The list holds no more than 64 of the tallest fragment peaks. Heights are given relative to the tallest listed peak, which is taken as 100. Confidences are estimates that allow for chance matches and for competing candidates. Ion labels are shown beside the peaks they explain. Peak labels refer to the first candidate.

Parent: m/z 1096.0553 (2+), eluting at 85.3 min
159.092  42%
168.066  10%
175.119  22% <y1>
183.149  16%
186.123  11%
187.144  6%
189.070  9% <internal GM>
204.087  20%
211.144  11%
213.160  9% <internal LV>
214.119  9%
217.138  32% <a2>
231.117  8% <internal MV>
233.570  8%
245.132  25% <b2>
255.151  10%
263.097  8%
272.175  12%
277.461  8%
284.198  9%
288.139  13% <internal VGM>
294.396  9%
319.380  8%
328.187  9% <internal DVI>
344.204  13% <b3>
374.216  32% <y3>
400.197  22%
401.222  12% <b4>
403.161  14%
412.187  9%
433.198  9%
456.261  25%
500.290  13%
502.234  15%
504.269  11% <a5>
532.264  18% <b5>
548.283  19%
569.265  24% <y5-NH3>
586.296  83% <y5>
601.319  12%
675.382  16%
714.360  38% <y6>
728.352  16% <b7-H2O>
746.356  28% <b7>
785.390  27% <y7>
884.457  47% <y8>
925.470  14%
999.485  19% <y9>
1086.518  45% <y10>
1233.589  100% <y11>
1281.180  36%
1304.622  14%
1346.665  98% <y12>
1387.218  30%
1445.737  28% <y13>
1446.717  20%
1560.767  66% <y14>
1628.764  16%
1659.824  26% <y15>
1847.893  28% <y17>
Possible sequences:
- MLVGMVDVIFSDVAQPDQAR: high
Modified residues: none; Calculated mass: 2190.0813 Da; Precursor error: +6.7 ppm; Matched intensity: 65%; Cleavages seen: 16 of 19; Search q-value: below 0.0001

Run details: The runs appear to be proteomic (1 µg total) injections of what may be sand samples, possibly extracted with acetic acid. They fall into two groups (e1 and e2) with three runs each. Digest: trypsin. Fragmentation technique: HCD.